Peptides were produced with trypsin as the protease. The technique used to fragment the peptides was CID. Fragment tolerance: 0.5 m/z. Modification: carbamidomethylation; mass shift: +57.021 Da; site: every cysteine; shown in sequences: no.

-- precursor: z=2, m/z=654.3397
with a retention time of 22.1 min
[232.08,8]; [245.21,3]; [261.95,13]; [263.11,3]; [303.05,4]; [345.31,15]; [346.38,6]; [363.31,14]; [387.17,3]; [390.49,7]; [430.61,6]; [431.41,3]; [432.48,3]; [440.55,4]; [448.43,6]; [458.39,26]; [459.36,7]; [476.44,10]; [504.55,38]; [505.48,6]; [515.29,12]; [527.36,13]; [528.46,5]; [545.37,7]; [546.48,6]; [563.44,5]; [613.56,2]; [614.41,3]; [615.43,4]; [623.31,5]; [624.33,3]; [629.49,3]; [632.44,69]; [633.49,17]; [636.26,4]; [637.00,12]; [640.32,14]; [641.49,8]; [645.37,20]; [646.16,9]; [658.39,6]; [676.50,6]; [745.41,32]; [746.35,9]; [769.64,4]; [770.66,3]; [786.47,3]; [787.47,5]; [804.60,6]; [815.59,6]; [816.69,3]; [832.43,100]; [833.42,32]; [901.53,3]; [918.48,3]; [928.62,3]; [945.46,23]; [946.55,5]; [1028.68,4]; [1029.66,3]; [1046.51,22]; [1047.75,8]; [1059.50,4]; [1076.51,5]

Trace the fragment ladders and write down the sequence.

The precursor is at m/z 654.3397, its charge is 2+, and its neutral mass is 1306.665 Da.

The y-ion series, read from the C-terminus, with a start of 19.018 (water plus a proton):
y2 232.08: +213.06 = a gap, perhaps G + R, or N + V
y3 303.05: +70.97 = A
y5 504.55: +201.50 = a gap, perhaps N + S
y6 632.44: +127.89 = K/Q
y7 745.41: +112.97 = L/I
y8 832.43: +87.02 = S
y9 945.46: +113.03 = L/I
y10 1046.51: +101.05 = T
Spacing between the final y ion and MH+: 261.16 = a gap, perhaps C(+57.02) + T, or F + N, or M(+15.99) + N

b series, read from the N-terminus, starting from a proton (1.007):
b2 261.95: +260.94 = a gap, perhaps C(+57.02) + T, or F + N, or M(+15.99) + N
b3 363.31: +101.36 = T
b4 476.44: +113.13 = L/I
b5 563.44: +87.00 = S
b6 676.50: +113.06 = L/I
b7 804.60: +128.10 = K/Q
b8 918.48: +113.88 = N
b10 1076.51: +158.03 = a gap, perhaps A + S, or G + T
How far from the last b ion to MH+ minus water? 213.15 = a gap, perhaps G + R, or N + V

Joining the ladders at b 918.48 and y 303.05: 87.15 = S

Combined: [260.94 Da]TLSL(K/Q)NSA[213.06 Da]. These steps give only the mass of each gap. Read L as L or I.

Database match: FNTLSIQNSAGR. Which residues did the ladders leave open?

260.94 Da is FN, whose residues add up to 261.111.
213.06 Da is GR, whose residues add up to 213.123.
Total: 1306.663 Da calculated, 1306.665 Da from the precursor.

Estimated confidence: 99%
Marked peaks:
- 232.08: y2
- 245.21: b2-NH3
- 261.95: b2
- 303.05: y3
- 345.31: b3-H2O
- 363.31: b3
- 458.39: b4-H2O
- 476.44: b4
- 504.55: y5
- 505.48: y5 iso1
- 545.37: b5-H2O
- 563.44: b5
- 614.41: y6-H2O
- 632.44: y6
- 633.49: y6 iso1
- 645.37: parent-H2O²⁺
- 658.39: b6-H2O
- 676.50: b6
- 745.41: y7
- 746.35: y7 iso1
- 786.47: b7-H2O
- 787.47: b7-NH3
- 804.60: b7
- 832.43: y8
- 833.42: y8 iso1
- 901.53: b8-NH3
- 918.48: b8
- 945.46: y9
- 946.55: y9 iso1
- 1028.68: y10-H2O
- 1046.51: y10
- 1059.50: b10-NH3
- 1076.51: b10